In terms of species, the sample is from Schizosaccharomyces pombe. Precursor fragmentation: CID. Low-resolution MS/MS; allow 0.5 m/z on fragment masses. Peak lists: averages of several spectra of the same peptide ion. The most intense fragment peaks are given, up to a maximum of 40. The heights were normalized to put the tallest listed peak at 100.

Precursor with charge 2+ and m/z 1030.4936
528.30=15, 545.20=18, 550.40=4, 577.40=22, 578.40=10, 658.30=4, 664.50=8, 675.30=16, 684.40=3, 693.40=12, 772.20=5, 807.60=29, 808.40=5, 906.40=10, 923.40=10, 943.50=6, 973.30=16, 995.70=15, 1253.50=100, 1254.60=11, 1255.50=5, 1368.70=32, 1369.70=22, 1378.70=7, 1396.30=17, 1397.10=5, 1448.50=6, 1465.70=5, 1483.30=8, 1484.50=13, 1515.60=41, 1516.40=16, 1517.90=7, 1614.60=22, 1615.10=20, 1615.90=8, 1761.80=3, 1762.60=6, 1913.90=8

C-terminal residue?
Lysine, K.

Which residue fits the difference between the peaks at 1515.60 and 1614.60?
A gap of 99.00 fits valine (V), residue mass 99.07.

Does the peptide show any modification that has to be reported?
No, none.

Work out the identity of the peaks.
528.30	b5-NH3
545.20	b5
577.40	y4
578.40	y4 isotope
664.50	y5 or a6
675.30	b6-NH3
807.60	b7 or y13^2+
906.40	y7
973.30	b9-H2O or y16^2+
1253.50	y10
1254.60	y10 isotope
1368.70	y11
1369.70	y11 isotope
1378.70	b12-H2O
1396.30	b12
1465.70	b13-H2O
1515.60	y12
1516.40	y12 isotope
1614.60	y13
1761.80	y14
1913.90	b16

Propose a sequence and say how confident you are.
NPSFVFDPSYELSPFWK
Probability: 99%